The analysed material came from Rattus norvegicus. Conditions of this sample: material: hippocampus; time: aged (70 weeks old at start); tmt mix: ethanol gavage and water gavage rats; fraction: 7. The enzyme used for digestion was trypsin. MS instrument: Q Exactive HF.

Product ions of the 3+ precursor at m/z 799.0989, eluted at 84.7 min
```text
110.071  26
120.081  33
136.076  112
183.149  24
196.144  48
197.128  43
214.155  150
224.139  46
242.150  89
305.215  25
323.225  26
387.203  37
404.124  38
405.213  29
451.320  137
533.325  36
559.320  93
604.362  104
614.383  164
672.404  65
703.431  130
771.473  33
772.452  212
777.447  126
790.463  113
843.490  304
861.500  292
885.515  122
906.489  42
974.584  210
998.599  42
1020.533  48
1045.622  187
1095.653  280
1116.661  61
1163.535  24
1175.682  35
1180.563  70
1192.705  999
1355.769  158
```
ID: (+304.21)-EVAVSALAAVC(+57.02)NEYYK(+304.21)
Match confidence: very strong, 99%
Elemental formula: C95[13C]14H173N21[15N]4O32S; Calculated monoisotopic mass: 2394.2750 Da; Intensity explained: 52%; Bond coverage: 14 of 15; Precursor neutral mass: 2394.275 Da
Fragment ions: 136.076 = imm(Y) | 242.150 = internal-AAV | 305.215 = cleaved tag | 404.124 = internal-C(+57.02)NE | 451.320 = y_1 | 533.325 = b_2 | 604.362 = b_3 | 614.383 = y_2 | 703.431 = b_4 | 772.452 = b_5-H2O | 777.447 = y_3 | 790.463 = b_5 | 843.490 = b_6-H2O | 861.500 = b_6 | 906.489 = y_4 | 974.584 = b_7 | 1020.533 = y_5 | 1045.622 = b_8 | 1116.661 = b_9 | 1163.535 = y_6-NH3 | 1180.563 = y_6